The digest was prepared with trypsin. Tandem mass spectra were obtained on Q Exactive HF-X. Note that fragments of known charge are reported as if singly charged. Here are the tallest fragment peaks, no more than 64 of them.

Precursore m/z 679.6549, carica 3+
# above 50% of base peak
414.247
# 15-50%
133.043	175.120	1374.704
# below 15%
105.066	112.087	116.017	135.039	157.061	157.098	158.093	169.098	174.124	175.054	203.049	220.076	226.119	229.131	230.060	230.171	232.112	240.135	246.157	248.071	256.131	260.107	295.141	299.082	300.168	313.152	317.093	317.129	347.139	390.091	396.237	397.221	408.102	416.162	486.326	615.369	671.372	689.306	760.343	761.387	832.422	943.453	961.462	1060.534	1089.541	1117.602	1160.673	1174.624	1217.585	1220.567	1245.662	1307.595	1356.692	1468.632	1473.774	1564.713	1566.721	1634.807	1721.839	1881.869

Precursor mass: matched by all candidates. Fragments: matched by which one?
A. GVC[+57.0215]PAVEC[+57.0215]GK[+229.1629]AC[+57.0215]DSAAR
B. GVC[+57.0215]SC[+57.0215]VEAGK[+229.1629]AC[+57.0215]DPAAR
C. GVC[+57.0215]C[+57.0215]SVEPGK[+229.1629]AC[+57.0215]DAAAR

GVC[+57.0215]SC[+57.0215]VEAGK[+229.1629]AC[+57.0215]DPAAR, option B. b and y ions with a match: 4 for A, 12 for B and 7 for C.

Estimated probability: 0.99
Peak assignments:
414.247: y4
133.043: Imm-C(cam)
1374.704: y11
175.120: y1
1245.662: y10
230.171: cleaved tag
1473.774: y12
1174.624: y9
157.098: b2
248.071: int(C[+57.0215]S)
317.129: b3
408.102: int(C[+57.0215]SC[+57.0215])
397.221: y4-NH3
390.091: int(C[+57.0215]SC[+57.0215]-H2O)
220.076: int(C[+57.0215]S-CO)
232.112: int(VC[+57.0215]-CO)
169.098: int(PA)
1356.692: y11-H2O
760.343: y7
260.107: int(VC[+57.0215])
229.131: y2-NH3
240.135: int(PAA)
158.093: y1-NH3
246.157: y2
615.369: int(EAGK[+229.1629])
486.326: int(AGK[+229.1629])
112.087: Imm-R-NH3
396.237: y4-H2O
230.060: int(C[+57.0215]S-H2O)
689.306: y6
1117.602: y8
300.168: y3-NH3
347.139: int(VC[+57.0215]S)